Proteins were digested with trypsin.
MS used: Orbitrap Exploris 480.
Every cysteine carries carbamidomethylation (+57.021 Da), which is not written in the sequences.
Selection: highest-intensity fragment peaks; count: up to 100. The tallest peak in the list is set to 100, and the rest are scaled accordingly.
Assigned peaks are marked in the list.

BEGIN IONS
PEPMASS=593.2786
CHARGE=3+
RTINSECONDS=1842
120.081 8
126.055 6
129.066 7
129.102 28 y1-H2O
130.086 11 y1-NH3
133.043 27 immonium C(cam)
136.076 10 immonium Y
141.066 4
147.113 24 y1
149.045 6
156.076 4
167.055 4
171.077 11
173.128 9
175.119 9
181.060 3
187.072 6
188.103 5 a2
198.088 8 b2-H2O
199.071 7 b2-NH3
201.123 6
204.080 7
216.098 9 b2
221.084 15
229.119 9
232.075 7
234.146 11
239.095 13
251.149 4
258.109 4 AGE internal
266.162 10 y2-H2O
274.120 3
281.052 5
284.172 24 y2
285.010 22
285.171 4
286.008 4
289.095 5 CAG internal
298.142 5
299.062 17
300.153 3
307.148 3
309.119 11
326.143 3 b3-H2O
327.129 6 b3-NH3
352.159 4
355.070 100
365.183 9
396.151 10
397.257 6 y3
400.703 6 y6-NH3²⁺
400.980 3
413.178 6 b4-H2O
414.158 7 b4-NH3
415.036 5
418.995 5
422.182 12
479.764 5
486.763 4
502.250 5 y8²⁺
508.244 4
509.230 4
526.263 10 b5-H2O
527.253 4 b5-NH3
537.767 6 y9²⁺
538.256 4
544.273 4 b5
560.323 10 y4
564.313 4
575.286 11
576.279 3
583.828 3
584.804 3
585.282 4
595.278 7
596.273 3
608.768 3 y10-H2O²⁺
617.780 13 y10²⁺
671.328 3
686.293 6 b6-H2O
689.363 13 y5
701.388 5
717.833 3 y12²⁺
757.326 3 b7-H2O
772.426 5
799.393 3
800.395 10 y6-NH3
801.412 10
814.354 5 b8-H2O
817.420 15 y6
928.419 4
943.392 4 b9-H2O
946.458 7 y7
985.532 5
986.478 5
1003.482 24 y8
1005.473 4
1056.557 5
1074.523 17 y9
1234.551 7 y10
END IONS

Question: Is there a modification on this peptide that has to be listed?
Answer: No, none to report.

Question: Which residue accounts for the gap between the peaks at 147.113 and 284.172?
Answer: Taking the difference yields 137.059, in agreement with histidine (H), residue mass 137.059.

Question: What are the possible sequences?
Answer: QSQSLCAGEQEYIHK (confidence 0.99)

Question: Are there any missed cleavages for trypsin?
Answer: Zero missed sites.

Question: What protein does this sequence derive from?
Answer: PLA2c domain-containing protein (LOC127356989, A0A8C4P078), residues 43 to 57.

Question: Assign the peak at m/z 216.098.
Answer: m/z 216.098 is due to b2, that is, the first 2 residues (QS), charge 1+.

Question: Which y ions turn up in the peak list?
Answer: y1, y2, y3, y4, y5, y6, y7, y8, y9, y10 and y12.